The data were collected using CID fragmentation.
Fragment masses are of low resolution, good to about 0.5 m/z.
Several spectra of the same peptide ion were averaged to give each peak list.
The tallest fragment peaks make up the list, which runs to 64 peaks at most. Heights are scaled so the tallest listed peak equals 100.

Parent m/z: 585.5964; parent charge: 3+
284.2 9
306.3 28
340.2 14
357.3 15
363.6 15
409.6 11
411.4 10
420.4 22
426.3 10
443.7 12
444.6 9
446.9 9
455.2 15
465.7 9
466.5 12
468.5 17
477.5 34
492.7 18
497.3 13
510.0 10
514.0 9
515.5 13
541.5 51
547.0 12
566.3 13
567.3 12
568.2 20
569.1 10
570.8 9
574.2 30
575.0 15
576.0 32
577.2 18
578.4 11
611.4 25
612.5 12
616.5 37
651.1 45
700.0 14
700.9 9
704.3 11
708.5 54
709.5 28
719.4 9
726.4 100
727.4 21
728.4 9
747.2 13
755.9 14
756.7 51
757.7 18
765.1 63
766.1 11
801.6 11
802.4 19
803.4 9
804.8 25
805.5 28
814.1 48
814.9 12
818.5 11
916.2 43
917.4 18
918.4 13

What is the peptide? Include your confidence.
KIDS(ph)YDNIDNNVHK
Confidence in the match: 99%

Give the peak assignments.
726.4 -> y6 | 765.1 -> y13-H3PO4++ | 708.5 -> y12-H3PO4++ | 814.1 -> y13++ | 651.1 -> y11-H3PO4++ | 916.2 -> b7 | 616.5 -> y10++ | 477.5 -> y8++ | 804.8 -> b13++ or y13-H2O++ | 611.4 -> y5 | 420.4 -> y7++ | 727.4 -> y6 isotope | 802.4 -> b6 | 917.4 -> b7 isotope | 357.3 -> b3 | 700.0 -> y11++ | 755.9 -> b13-H3PO4++ | 340.2 -> b3-NH3 | 515.5 -> b8++ | 497.3 -> y4 | 612.5 -> y5 isotope | 466.5 -> b8-H3PO4++ | 704.3 -> b6-H3PO4 | 426.3 -> b4-H3PO4 | 284.2 -> y2 | 803.4 -> b6 isotope